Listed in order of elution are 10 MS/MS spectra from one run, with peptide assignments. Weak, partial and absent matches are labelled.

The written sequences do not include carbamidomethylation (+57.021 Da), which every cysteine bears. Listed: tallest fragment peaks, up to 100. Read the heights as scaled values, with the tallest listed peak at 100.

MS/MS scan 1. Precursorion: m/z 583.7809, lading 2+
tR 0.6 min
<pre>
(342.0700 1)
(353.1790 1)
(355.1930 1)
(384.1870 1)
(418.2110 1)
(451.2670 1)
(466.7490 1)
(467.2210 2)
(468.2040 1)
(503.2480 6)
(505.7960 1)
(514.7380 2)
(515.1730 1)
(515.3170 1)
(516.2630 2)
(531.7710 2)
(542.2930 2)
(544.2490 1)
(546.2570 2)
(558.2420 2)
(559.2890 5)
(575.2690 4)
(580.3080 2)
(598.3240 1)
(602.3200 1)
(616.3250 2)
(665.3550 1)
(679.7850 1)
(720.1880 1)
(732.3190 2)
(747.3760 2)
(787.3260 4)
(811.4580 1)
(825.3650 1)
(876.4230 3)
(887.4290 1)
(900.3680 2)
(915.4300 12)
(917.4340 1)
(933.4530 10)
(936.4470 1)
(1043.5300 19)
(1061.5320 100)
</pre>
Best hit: no peptide assigned
Precursor neutral mass: 1165.547 Da

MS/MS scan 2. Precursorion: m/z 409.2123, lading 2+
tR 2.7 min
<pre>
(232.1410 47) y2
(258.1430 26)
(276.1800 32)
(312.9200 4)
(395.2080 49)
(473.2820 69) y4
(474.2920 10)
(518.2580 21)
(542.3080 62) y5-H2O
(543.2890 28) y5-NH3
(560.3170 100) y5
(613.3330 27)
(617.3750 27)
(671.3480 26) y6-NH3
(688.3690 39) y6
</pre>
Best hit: EQSLQGR (prob. 75%); alternatively EQSIQGR (prob. 15%)
Leucine and isoleucine cannot be told apart here.
Precursor neutral mass: 816.410 Da

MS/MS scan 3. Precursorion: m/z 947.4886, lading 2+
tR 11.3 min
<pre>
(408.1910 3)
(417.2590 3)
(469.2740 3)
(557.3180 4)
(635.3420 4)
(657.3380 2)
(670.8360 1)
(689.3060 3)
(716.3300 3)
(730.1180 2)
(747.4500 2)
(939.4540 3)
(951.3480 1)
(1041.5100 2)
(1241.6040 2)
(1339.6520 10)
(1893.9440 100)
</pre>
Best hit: unassigned
Precursor neutral mass: 1892.963 Da

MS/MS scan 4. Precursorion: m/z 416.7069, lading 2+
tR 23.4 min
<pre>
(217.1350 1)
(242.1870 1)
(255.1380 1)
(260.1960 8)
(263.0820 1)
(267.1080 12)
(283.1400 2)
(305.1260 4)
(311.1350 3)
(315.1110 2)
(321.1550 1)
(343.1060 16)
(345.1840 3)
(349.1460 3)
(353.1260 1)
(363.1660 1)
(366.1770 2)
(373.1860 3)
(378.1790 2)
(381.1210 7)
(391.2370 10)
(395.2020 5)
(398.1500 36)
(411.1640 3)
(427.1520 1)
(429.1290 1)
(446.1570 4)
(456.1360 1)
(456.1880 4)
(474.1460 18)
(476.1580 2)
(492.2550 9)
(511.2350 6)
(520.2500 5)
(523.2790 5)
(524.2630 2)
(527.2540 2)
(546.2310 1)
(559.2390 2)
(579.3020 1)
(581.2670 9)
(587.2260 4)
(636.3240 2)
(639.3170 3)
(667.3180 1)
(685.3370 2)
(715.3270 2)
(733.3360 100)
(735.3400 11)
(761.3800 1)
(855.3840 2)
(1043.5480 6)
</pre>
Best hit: unknown
Precursor neutral mass: 831.399 Da
Several fragments fit a peptide of similar m/z: SREFFGEGYR, 3+, precursor 416.53. Ions: 373.1860: b3 | 395.2020: y3 | 520.2500: b4 | 581.2670: y5 | 667.3180: b5

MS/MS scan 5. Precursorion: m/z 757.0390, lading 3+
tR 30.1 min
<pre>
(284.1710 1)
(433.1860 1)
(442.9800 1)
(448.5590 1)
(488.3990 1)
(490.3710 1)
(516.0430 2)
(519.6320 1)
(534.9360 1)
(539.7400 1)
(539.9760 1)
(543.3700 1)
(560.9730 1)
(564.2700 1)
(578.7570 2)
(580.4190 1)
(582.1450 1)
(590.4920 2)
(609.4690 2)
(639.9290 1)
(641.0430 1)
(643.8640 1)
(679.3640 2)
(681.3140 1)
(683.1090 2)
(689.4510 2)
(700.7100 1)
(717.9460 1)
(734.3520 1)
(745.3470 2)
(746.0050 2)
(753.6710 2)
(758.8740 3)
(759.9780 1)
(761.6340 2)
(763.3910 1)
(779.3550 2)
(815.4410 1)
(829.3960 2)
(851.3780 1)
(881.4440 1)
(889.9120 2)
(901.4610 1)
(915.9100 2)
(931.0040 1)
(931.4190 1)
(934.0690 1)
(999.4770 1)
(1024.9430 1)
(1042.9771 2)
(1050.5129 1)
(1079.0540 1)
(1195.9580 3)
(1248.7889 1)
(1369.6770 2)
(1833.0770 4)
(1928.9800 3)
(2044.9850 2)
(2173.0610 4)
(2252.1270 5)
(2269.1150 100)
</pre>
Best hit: unassigned
Precursor neutral mass: 2268.095 Da

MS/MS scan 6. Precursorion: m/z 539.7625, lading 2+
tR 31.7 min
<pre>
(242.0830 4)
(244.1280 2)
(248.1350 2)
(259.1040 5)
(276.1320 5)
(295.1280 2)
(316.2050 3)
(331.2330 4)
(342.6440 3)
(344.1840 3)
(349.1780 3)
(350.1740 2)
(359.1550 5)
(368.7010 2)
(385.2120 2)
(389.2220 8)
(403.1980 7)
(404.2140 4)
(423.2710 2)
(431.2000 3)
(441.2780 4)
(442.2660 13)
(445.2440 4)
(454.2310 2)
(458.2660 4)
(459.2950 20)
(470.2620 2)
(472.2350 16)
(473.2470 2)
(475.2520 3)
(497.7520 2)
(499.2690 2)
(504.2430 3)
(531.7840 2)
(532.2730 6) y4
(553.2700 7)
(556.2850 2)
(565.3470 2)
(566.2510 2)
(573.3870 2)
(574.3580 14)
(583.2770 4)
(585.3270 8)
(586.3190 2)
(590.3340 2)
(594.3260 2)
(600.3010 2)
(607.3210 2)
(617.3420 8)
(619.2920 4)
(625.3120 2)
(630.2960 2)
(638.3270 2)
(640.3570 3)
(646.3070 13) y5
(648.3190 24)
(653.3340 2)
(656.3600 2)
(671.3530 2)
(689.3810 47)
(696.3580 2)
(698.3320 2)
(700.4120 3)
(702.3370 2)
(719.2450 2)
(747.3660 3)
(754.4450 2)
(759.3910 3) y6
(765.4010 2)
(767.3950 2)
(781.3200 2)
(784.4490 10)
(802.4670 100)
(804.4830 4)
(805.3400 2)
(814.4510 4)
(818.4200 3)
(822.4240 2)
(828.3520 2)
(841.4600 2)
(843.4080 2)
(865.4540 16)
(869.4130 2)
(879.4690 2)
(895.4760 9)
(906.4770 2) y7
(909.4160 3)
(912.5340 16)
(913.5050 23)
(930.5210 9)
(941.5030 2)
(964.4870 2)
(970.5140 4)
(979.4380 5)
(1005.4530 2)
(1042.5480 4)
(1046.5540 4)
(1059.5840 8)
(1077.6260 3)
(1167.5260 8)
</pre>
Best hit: GDFLNDEIR (prob. 65%); alternatively another sequence or form (prob. 35%)
Precursor neutral mass: 1077.510 Da

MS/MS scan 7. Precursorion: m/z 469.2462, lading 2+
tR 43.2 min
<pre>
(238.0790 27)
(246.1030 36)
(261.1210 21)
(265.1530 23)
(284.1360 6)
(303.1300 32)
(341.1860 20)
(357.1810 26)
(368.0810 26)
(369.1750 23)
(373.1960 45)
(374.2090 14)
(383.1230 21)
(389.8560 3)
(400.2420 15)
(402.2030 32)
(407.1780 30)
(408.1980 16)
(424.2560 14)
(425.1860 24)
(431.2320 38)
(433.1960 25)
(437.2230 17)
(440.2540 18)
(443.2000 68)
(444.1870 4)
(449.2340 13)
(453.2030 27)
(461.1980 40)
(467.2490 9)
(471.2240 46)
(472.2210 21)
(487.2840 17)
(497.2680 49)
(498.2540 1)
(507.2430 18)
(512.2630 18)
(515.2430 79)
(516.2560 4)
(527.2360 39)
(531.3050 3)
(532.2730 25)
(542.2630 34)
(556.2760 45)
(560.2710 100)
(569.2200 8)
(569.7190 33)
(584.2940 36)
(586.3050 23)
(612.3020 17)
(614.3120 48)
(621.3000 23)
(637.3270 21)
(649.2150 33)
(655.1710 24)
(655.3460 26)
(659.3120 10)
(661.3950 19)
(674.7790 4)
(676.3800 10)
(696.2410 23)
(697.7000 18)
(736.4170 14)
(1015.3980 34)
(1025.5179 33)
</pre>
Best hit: unassigned
Precursor neutral mass: 936.478 Da

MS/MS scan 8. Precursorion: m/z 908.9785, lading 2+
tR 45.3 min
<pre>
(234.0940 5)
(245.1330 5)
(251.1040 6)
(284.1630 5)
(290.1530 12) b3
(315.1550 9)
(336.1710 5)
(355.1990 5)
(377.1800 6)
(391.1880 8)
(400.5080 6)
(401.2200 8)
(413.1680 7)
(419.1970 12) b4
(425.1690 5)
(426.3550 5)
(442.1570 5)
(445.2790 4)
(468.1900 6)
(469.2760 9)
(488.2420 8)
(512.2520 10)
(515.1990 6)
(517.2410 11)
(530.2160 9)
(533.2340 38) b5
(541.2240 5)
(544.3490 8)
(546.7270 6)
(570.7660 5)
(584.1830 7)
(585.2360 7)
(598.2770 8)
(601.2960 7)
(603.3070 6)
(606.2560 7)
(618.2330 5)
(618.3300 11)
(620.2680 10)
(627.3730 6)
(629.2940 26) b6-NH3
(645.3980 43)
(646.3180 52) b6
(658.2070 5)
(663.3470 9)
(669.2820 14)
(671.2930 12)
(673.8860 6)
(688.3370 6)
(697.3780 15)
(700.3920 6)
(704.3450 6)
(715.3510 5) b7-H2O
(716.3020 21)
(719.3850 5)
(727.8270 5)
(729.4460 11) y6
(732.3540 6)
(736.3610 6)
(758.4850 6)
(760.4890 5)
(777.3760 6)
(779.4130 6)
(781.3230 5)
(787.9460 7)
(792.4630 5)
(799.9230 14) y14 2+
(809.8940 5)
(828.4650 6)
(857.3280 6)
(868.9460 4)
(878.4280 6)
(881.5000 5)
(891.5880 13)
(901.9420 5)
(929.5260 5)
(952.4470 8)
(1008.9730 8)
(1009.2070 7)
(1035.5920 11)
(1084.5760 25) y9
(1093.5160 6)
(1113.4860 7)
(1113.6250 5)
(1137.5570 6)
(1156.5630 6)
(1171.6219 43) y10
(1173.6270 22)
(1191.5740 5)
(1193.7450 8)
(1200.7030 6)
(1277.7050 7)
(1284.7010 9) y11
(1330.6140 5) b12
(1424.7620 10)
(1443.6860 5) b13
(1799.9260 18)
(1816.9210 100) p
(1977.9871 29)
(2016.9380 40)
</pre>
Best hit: AFAENISPEELELLNK (prob. 85%); alternatively another sequence or form (prob. 15%)
Modified residues: none | Formula: C81H129N19O28 | Error: +9.4 ppm | Bonds covered: 9 of 15 | From protein: Transcriptional regulator, MarR family (SAMN05444388_102459, A0A1M6WYW5) | Taxon: Flavobacterium johnsoniae | Precursor neutral mass: 1815.942 Da

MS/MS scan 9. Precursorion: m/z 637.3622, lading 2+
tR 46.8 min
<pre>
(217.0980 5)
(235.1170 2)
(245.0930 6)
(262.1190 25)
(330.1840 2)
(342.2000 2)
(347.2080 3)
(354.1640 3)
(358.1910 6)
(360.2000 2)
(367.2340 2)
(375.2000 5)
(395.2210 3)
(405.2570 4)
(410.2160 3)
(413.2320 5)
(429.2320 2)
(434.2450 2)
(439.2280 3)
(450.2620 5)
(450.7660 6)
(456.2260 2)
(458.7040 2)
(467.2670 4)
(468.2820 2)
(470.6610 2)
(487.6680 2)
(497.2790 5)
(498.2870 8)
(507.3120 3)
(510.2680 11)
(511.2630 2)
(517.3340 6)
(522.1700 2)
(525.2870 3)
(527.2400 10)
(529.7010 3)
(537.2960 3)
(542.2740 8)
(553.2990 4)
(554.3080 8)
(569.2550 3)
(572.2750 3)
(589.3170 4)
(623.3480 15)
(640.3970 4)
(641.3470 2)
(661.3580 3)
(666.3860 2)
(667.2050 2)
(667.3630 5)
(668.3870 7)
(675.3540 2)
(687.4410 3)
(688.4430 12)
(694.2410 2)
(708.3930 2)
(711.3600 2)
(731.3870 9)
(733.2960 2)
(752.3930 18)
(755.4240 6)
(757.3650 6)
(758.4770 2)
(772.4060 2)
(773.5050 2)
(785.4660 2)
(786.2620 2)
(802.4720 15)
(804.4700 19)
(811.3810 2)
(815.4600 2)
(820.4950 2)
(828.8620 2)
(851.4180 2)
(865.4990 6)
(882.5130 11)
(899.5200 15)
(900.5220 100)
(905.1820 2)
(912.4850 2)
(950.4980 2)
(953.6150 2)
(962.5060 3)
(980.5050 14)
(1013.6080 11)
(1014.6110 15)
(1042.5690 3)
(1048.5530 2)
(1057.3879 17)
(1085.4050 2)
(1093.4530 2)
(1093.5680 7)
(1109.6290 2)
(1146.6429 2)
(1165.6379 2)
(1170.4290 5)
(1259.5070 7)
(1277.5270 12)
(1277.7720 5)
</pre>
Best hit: unidentified
Precursor neutral mass: 1272.710 Da

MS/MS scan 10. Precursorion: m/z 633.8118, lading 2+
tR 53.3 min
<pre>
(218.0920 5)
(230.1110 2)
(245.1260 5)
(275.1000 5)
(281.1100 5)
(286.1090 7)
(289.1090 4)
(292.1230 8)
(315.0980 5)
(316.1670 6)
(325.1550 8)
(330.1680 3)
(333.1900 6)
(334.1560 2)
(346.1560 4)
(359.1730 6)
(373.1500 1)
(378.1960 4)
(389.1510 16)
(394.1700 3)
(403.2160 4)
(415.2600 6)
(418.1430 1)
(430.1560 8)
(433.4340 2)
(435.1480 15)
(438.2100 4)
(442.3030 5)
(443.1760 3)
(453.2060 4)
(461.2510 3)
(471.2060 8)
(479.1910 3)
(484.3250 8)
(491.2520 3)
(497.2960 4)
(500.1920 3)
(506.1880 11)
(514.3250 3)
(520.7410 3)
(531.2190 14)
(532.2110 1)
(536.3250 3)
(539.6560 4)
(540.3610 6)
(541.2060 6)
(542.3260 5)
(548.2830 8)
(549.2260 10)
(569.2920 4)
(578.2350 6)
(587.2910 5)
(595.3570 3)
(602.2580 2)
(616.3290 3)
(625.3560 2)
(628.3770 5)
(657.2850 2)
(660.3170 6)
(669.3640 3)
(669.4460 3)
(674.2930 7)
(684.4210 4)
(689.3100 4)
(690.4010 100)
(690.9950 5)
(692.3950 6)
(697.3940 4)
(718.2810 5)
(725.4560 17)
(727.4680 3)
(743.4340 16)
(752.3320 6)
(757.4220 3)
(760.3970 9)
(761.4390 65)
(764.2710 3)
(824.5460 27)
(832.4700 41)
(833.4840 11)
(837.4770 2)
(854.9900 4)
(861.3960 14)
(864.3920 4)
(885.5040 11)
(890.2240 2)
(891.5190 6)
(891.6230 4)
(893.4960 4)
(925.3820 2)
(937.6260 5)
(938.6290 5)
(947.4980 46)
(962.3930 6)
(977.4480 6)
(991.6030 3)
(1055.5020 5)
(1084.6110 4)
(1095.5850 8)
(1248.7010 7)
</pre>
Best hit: unidentified
Precursor neutral mass: 1265.609 Da

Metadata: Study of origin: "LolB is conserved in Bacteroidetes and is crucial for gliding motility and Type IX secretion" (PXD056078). The sample was obtained from Flavobacterium johnsoniae. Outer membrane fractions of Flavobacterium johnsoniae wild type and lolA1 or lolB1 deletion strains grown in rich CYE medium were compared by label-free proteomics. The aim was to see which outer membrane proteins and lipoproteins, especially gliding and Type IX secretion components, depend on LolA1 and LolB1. For digestion, trypsin was used. Recorded on timsTOF Pro.